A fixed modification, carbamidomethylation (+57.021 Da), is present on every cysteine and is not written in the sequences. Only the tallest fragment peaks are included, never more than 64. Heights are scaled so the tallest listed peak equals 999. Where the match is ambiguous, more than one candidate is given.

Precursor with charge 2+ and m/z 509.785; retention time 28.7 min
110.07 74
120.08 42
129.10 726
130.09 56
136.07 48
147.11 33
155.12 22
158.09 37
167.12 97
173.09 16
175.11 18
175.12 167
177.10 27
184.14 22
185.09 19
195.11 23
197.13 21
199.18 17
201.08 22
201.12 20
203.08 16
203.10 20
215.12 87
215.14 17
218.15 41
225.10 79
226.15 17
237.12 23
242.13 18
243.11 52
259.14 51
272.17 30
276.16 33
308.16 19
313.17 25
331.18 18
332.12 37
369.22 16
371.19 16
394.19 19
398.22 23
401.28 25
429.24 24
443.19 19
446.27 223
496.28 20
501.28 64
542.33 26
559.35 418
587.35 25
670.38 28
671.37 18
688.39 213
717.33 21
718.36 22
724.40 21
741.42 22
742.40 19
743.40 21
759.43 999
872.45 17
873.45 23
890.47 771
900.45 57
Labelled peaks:
mz,ion
759.43,y7
890.47,y8
559.35,y5
446.27,y4
688.39,y6
175.12,y1
501.28,prec-NH3++
243.11,b2-NH3
259.14,y2-NH3
332.12,int. MAE
158.09,y1-NH3
276.16,y2
670.38,y6-H2O
542.33,y5-NH3
313.17,b3-H2O
429.24,y4-NH3
741.42,y7-H2O
201.08,int. AE
743.40,b7
197.13,int. LT-H2O
742.40,y7-NH3
443.19,b4-NH3
242.13,b2-H2O
331.18,b3
215.14,int. LT
872.45,y8-H2O
371.19,int. AELG
173.09,int. AE-CO
203.08,int. MA
Peptide: KMAELGLTR (confidence 99%)
Modified residues: none
Molecular formula: C43H79N13O13S
Calculated mass: 1017.5641 Da
Share of listed intensity explained: 65%
Precursor neutral mass: 1017.555 Da

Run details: Sample: Homo sapiens. Fragment ions were generated by HCD.